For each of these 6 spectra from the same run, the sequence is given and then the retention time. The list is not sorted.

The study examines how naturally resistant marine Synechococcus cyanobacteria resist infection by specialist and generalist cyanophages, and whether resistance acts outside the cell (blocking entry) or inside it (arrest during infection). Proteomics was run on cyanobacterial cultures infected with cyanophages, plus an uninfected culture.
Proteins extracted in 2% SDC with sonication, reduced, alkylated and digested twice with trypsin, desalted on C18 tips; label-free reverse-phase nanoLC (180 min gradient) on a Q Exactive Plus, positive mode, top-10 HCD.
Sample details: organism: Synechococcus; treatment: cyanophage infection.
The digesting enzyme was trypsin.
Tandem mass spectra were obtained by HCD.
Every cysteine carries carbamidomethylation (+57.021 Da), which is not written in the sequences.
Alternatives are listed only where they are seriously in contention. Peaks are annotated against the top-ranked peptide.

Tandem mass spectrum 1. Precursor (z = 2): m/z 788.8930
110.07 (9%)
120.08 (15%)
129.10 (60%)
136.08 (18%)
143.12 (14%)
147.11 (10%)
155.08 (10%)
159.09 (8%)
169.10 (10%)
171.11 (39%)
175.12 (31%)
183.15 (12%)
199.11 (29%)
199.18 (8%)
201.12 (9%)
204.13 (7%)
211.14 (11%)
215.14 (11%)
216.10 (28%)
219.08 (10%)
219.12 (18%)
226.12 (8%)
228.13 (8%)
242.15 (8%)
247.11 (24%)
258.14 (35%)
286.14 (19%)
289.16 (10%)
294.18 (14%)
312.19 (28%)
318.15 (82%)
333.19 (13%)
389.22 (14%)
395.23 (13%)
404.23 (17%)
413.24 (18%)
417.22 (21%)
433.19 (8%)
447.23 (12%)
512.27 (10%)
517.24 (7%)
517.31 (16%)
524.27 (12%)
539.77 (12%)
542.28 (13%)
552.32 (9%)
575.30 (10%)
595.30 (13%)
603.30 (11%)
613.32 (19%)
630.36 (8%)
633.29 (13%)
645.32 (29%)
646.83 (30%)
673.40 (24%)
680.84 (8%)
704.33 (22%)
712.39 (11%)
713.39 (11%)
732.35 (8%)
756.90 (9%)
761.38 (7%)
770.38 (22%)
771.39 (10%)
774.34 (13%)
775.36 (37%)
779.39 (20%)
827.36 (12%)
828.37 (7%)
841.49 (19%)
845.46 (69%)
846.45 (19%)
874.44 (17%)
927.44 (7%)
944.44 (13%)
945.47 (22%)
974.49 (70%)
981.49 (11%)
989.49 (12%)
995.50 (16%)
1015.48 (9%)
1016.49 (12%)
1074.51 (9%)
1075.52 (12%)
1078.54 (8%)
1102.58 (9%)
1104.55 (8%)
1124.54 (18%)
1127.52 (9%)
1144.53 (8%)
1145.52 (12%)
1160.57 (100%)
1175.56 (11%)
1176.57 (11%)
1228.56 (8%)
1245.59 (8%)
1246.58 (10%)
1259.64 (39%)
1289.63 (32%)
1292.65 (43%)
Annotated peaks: 143.12 a2+, 159.09 W immonium, 171.11 b2+, 175.12 y1+, 318.15 b3+, 333.19 y3+, 389.22 a4+, 404.23 y4+, 417.22 b4+, 433.19 int(M(+15.99)VW), 517.31 y5+, 603.30 b5+, 673.40 y7+, 732.35 b6+, 974.49 y10+, 1160.57 y11+, 1259.64 y12+
Proposed sequence: VAM(+15.99)VWEGDGVIASAR
Reliability: 99%
Elution time: 147.9 minutes

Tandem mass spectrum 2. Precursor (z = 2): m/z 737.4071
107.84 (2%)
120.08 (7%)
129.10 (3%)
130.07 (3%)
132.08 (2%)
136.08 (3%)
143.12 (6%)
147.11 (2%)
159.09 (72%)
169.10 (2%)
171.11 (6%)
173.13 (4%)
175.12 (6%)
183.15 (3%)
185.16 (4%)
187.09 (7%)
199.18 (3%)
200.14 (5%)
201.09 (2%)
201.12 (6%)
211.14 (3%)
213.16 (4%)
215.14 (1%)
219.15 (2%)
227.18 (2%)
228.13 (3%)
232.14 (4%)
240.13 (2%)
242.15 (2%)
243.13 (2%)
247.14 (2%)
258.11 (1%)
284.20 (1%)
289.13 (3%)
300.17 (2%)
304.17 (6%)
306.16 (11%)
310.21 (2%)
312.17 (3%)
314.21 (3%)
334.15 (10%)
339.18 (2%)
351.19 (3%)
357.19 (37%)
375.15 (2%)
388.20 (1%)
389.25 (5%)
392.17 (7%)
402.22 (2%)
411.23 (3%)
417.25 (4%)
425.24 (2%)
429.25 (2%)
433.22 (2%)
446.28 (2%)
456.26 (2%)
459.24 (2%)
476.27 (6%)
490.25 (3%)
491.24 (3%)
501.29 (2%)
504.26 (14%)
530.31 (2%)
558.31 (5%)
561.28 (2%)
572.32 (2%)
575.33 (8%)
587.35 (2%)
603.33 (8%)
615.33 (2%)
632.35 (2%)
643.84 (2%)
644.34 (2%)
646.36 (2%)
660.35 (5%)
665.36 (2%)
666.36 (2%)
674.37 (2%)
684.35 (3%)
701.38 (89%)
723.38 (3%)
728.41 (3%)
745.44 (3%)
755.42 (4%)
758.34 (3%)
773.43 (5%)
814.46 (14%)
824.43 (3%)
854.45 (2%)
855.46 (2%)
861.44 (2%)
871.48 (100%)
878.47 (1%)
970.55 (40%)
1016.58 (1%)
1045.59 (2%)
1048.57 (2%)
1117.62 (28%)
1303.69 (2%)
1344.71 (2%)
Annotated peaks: 120.08 F immonium, 143.12 a2+, 159.09 W immonium, 171.11 b2+, 175.12 y1+, 183.15 int(LP-CO), 185.16 int(VL-CO), 211.14 int(LP), 213.16 int(VL), 219.15 int(FV-CO), 232.14 y2+, 247.14 int(FV), 300.17 int(LW), 304.17 int(FVG), 306.16 int(WF-CO), 310.21 int(LPV), 334.15 int(WF), 339.18 b3-H2O+, 351.19 y6++, 357.19 b3+, 375.15 y3-NH3+, 392.17 y3+, 417.25 int(FVGL), 433.22 int(WFV), 476.27 a4+, 490.25 int(WFVG), 504.26 b4+, 575.33 a5+, 603.33 b5+, 632.35 a6+, 643.84 y11-NH3++, 644.34 y11-NH3++ isotope, 660.35 b6+, 684.35 y6-NH3+, 701.38 y6+, 745.44 a7+, 755.42 b7-H2O+, 773.43 b7+, 814.46 y7+, 854.45 y8-NH3+, 871.48 y8+, 970.55 y9+, 1117.62 y10+, 1303.69 y11+
Proposed sequence: GLWFVGLPVLCGR
Reliability: 99%
Elution time: 228.8 minutes

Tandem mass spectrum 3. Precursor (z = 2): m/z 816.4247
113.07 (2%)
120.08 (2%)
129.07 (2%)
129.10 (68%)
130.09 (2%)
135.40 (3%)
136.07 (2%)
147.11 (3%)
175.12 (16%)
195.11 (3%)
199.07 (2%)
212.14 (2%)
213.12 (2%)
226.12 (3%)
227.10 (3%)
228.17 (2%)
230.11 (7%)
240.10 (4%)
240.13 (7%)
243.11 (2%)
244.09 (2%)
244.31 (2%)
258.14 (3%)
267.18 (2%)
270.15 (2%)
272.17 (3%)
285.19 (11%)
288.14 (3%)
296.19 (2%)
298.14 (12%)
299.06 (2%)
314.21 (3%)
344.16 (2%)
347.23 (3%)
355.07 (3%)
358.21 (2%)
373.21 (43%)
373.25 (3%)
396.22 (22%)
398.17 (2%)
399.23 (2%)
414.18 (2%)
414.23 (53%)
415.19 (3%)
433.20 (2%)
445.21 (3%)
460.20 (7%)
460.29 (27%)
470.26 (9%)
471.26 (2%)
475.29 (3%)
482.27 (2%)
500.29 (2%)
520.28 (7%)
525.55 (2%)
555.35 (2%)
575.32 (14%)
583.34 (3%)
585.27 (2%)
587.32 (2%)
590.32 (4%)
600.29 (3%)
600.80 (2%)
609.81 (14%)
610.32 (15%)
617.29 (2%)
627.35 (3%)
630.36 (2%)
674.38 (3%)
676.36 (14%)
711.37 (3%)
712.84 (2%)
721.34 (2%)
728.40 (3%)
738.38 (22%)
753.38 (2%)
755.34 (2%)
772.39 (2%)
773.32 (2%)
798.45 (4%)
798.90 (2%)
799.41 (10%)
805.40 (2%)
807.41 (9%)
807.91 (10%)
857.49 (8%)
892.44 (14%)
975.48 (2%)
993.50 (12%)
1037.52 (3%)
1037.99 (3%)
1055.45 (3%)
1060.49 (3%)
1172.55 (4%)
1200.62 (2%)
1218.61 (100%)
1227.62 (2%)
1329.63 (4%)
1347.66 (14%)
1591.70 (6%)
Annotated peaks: 129.10 a2+, 175.12 y1+, 226.12 int(PQ), 227.10 int(EP), 228.17 int(VK), 230.11 int(QT), 240.13 int(KE-H2O), 258.14 int(KE), 267.18 b3-H2O+, 285.19 b3+, 373.25 y3+, 396.22 b4-H2O+, 414.23 b4+, 460.29 y4+, 575.32 y5+, 600.80 y11-H2O++, 609.81 y11++, 610.32 y11++ isotope, 674.38 y6+, 738.38 y13++, 807.41 prec-H2O++, 807.91 prec-NH3++, 892.44 y8+, 975.48 y9-H2O+, 993.50 y9+, 1172.55 b11+, 1200.62 y11-H2O+, 1218.61 y11+, 1329.63 y12-H2O+, 1347.66 y12+
Proposed sequence: GVKEPQTSMVN(+0.98)SVVR
Reliability: 99%
Elution time: 99.1 minutes

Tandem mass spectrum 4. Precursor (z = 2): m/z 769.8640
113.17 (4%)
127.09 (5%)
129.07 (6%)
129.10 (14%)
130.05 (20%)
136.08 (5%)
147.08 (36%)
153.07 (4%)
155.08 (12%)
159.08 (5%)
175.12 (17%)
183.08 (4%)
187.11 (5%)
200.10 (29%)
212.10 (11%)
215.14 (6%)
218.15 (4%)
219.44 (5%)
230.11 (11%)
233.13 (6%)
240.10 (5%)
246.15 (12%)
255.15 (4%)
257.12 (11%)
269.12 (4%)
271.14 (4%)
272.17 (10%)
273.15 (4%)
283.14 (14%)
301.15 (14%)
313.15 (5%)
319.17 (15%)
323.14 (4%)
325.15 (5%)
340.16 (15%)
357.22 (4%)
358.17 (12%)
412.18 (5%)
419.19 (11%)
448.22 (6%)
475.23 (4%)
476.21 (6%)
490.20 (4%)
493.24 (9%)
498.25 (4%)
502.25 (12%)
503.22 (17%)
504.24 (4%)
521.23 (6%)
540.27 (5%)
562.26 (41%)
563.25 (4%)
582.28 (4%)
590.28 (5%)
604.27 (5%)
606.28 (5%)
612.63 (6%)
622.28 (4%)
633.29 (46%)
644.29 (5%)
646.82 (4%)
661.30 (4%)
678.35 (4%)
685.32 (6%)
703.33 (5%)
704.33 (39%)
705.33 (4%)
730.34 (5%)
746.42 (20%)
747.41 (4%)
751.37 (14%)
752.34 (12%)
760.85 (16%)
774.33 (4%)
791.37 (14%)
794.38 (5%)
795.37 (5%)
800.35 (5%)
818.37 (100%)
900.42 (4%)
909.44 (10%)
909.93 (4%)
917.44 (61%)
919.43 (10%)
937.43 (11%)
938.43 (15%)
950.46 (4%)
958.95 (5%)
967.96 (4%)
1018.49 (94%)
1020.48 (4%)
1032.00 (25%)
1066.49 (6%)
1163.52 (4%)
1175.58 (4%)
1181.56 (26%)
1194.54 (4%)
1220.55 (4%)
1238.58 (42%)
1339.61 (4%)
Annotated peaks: 129.07 b2+, 136.08 Y immonium, 159.08 int(TG), 175.12 y1+, 200.10 b3+, 212.10 int(GAT-H2O), 230.11 int(GAT), 257.12 int(NAA), 273.15 a4+, 283.14 b4-H2O+, 301.15 b4+, 319.17 y3+, 340.16 b5-H2O+, 358.17 b5+, 448.22 y4+, 503.22 b6-H2O+, 521.23 b6+, 562.26 y6+, 582.28 y12-H2O++, 604.27 b7-H2O+, 622.28 b7+, 633.29 y7+, 704.33 y8+, 818.37 y9+, 900.42 y10-NH3+, 917.44 y10+, 1018.49 y11+, 1181.56 y12+, 1220.55 b14+, 1238.58 y13+, 1339.61 y14+
Proposed sequence: AGATGYTVNAAGGEGSR
Reliability: 99%
Elution time: 82.4 minutes

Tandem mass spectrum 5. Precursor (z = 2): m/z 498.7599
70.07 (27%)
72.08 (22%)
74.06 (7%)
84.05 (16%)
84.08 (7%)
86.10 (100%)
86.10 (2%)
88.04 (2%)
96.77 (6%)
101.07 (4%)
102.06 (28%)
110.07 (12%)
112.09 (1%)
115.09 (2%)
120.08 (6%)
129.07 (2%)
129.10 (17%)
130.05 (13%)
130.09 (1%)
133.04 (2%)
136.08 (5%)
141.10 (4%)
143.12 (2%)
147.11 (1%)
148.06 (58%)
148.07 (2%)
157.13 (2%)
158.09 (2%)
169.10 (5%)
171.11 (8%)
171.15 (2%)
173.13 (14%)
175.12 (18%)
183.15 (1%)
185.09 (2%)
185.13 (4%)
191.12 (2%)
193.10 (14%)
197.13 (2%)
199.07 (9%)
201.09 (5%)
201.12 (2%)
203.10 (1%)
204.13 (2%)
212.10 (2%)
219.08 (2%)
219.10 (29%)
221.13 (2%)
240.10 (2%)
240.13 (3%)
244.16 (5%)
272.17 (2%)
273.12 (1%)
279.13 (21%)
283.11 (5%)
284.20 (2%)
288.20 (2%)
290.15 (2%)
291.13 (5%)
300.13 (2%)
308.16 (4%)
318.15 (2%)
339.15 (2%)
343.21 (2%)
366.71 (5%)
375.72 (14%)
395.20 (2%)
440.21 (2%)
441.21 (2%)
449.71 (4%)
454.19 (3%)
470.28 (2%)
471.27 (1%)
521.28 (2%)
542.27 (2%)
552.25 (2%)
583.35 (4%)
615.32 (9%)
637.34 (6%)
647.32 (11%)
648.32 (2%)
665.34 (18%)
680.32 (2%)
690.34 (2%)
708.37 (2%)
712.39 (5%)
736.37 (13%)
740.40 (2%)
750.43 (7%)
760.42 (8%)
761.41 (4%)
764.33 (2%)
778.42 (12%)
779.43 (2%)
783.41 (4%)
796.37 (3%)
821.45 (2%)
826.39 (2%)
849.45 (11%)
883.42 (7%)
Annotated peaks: 72.08 V immonium, 84.05 E-H2O immonium, 86.10 L/I immonium, 102.06 E immonium, 110.07 H immonium, 130.05 y1-H2O+, 143.12 a2+, 148.06 y1+, 157.13 int(LA-CO), 171.11 b2+, 173.13 int(SL-CO), 185.13 int(LA), 201.09 y2-H2O+, 201.12 int(SL), 219.10 y2+, 395.20 int(HGSL), 521.28 b5+, 637.34 a7+, 647.32 b7-H2O+, 648.32 b7-NH3+, 665.34 b7+, 750.43 a8+, 760.42 b8-H2O+, 778.42 b8+, 826.39 y8+, 849.45 b9+, 883.42 y9+
Proposed sequence: IGVNHGSLAE
Reliability: 99%
Elution time: 86.4 minutes

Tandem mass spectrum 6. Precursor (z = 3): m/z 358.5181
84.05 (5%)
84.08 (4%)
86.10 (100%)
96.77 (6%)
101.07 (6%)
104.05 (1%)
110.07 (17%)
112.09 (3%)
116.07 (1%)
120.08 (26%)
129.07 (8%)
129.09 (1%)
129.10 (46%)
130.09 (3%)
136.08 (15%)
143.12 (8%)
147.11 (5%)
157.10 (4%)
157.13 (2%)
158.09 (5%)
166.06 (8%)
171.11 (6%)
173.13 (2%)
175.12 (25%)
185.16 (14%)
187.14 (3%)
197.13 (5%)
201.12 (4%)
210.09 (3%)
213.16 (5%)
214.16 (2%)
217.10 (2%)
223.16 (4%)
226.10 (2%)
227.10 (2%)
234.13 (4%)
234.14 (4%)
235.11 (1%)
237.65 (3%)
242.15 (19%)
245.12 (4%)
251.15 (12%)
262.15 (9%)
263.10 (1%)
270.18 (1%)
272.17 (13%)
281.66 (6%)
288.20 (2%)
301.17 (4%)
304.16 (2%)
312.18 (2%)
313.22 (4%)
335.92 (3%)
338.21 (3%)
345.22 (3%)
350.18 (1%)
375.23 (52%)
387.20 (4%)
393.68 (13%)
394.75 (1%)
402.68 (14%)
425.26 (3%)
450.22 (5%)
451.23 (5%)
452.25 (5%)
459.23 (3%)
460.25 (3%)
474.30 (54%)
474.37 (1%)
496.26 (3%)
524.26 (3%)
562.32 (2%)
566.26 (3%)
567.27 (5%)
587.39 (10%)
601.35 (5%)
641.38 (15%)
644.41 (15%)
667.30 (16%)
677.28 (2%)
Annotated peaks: 84.05 E-H2O immonium, 86.10 L/I immonium, 110.07 H immonium, 112.09 R-NH3 immonium, 120.08 F immonium, 129.10 a2+, 157.10 b2+, 158.09 y1-NH3+, 175.12 y1+, 185.16 int(VI-CO), 213.16 int(VI), 223.16 int(IH-CO), 235.11 int(DF-CO), 251.15 int(IH), 263.10 int(DF), 270.18 b3+, 304.16 y2+, 393.68 y6-H2O++, 402.68 y6++, 450.22 b8++, 451.23 y3+, 459.23 y7++, 566.26 y4+, 667.30 y5+
Proposed sequence: GVIHTDFER
Reliability: 99%
Elution time: 92.6 minutes